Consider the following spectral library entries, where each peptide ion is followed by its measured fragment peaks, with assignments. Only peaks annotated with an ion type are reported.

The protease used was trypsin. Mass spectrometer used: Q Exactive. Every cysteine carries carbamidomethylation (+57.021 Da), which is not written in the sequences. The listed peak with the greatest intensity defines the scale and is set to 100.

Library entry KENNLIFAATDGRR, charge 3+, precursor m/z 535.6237
101.11:7.9(a1) 102.06:20.0(imm. E) 120.08:100.0(imm. F) 175.12:94.6(y1) 240.13:30.3(b2-H2O)
258.14:11.0(b2) 293.65:6.8(y5-H2O^2) 340.12:19.4(int ENN-H2O) 342.18:34.3(int NNL) 344.19:7.0(a3)
358.14:26.5(int ENN) 371.21:19.5(y3-NH3) 388.24:91.4(y3) 469.21:16.8(b4-NH3) 471.22:12.0(int ENNL)
486.24:12.1(b4) 582.29:16.4(b5-NH3) 586.30:19.8(y5-H2O) 587.29:21.8(y5-NH3) 599.32:7.1(b5)
604.31:44.9(y5) 617.34:6.8(y11^2) 658.33:27.2(y6-NH3) 675.35:7.4(y6) 728.38:11.0(y7-H2O)
729.37:30.9(y7-NH3) 746.39:17.5(y7) 875.44:19.8(y8-H2O) 876.43:55.4(y8-NH3) 893.46:47.4(y8)
989.52:10.8(y9-NH3) 1006.54:50.0(y9) 1119.62:26.3(y10) 1347.72:82.2(y12) 1458.74:18.4(y13-H2O)
1476.75:97.5(y13)
Conf.: 0.99